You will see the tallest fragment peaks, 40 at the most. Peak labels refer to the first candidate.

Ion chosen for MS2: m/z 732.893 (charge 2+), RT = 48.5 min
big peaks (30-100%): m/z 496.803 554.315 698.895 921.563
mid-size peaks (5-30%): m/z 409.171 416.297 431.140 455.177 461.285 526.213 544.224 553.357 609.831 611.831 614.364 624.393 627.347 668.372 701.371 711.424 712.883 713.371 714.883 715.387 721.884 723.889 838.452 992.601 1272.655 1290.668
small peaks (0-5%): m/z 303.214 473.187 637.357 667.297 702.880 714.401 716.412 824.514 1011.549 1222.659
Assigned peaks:
303.214	y2 +KR
416.297	y3 +I
553.357	y4 +H
624.393	y5 +A
711.424	y6 +S
824.514	y7 +I
921.563	y8 +P
461.285	y8^2
992.601	y9 +A
496.803	y9^2
554.315	y10^2 +D
1222.659	y11 +D
611.831	y11^2
668.372	y12^2 +I
473.187	b4
544.224	b5 +A
1290.668	b12
455.177	b4-18
526.213	b5-18
1272.655	b12-18
723.889	precursor-18^2
Proposed peptide: EIDDAPISAHIKR
Assignment confidence: almost certain, 99%
Cleavages seen: 12 of 12 | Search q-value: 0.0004 | Neutral mass: 1463.771 Da | Order not shown by the fragments: none

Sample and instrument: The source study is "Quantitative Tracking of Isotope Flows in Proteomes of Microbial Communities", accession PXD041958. Sample conditions: organism: acid mine drainage microbial community; material: biofilm; time: time point 0; setting: laboratory bioreactor, 40 °C, aerobic. Peptides were produced with trypsin as the protease. Spectra from LTQ Orbitrap Velos, fragmentation method CID.